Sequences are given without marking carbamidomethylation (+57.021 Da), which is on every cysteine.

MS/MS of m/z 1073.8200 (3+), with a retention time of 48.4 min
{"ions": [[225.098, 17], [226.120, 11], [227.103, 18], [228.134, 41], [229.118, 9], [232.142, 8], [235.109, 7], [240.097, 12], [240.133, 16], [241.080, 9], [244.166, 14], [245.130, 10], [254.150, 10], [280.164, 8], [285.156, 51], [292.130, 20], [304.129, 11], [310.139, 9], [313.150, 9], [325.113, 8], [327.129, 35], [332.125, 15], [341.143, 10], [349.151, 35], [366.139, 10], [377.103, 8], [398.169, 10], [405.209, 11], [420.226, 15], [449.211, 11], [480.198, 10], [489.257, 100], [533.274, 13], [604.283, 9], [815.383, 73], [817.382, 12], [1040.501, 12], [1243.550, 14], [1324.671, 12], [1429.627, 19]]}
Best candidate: VQGYQWVDGVSLSFSHWNQGEPNDAWGR, 90%
Mods: none
Elemental formula: C145H199N41O44
Theoretical neutral mass: 3218.4595 Da
Precursor error: -6.6 ppm
Bond coverage: 8 of 27
Organism: Homo sapiens
Neutral mass: 3218.438 Da
Order not fixed by the main ion series: V1-Q2, Y4-H16, N18-E21, P22-N23, A25-W26, G27-R28
Peak annotations: 225.10 is internal SH, 227.10 is internal EP, 228.13 is b2, 232.14 is y2, 235.11 is internal SF, 245.13 is y4^2, 285.16 is b3, 292.13 is internal YQ, 327.13 is internal PND, 341.14 is internal EPN, 349.15 is internal QGY, 398.17 is internal GEPN, 489.26 is y4, 604.28 is y5, 815.38 is y7, 1243.55 is y11, 1429.63 is y12

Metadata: The analysed material came from Homo sapiens. Sample details: material: urinary exosomes. Proteolytic enzyme: trypsin. Precursors were fragmented using HCD.